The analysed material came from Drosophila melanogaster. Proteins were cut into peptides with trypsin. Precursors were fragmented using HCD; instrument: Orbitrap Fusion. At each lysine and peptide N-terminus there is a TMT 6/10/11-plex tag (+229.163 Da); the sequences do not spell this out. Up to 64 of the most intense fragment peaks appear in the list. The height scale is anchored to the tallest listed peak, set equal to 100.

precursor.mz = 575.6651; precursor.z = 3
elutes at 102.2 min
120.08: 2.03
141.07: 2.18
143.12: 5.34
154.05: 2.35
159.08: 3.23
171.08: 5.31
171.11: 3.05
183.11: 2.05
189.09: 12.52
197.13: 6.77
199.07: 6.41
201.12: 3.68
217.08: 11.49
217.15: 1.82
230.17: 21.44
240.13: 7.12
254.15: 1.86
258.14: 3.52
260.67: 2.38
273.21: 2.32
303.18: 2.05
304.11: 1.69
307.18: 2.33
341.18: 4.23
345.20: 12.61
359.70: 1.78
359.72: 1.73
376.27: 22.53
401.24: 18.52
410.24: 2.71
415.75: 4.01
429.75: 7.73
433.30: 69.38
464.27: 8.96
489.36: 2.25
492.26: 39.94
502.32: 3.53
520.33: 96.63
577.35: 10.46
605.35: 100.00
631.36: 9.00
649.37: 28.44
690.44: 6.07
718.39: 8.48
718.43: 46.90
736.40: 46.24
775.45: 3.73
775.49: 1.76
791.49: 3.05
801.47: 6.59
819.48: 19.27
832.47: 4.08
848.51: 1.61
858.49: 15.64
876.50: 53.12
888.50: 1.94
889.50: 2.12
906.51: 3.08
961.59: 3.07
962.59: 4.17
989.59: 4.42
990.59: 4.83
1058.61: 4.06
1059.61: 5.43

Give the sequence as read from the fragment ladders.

Charge 3+ and m/z 575.6651 put the neutral mass of the precursor at 1723.973 Da.

Here is the y series, read from the C-terminus and starting from water plus a proton (19.018):
y1 376.27: +357.25 = K(+229.16)
y2 433.30: +57.03 = G
y3 520.33: +87.03 = S
y4 649.37: +129.04 = E
y5 736.40: +87.03 = S
y7 906.51: +170.11 = maybe A + V, or G + L/I; order not shown
Remainder from the last y ion to MH+: 818.47 = an unassigned stretch

b series (read from the N-terminus; start 1.007, a proton):
b1 345.20: +344.19 = D with the terminal +229.16
b2 492.26: +147.06 = F
b3 605.35: +113.09 = L/I
b4 718.43: +113.08 = L/I
b5 819.48: +101.05 = T
b6 876.50: +57.02 = G
b7 989.59: +113.09 = L/I

The matched peptide reads DFLLTGLSESGK and has a calculated mass of 1723.976 Da. The mass differences alone cannot distinguish L from I.

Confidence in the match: almost certain, 99%
Ions assigned:
- 376.27: y1
- 433.30: y2
- 217.15: y2++
- 520.33: y3
- 260.67: y3++
- 649.37: y4
- 736.40: y5
- 906.51: y7
- 345.20: b1
- 492.26: b2
- 605.35: b3
- 718.43: b4
- 819.48: b5
- 876.50: b6
- 989.59: b7
- 502.32: y3-H2O
- 631.36: y4-H2O
- 718.39: y5-H2O
- 359.70: y5-H2O++
- 888.50: y7-H2O
- 801.47: b5-H2O
- 858.49: b6-H2O
- 1058.61: b8-H2O
- 464.27: a2
- 577.35: a3
- 690.44: a4
- 791.49: a5
- 848.51: a6
- 961.59: a7
- 141.07: TG-H2O internal
- 143.12: GL-CO internal
- 159.08: TG internal
- 171.11: GL internal
- 183.11: LS-H2O internal
- 189.09: SE-CO internal
- 199.07: SE-H2O internal
- 201.12: LS internal
- 217.08: SE internal
- 240.13: GLS-H2O internal
- 258.14: GLS internal
- 304.11: SES internal
- 120.08: immonium F
- 230.17: tag ion
- 889.50: y7-H2O M+1
- 990.59: b7 M+1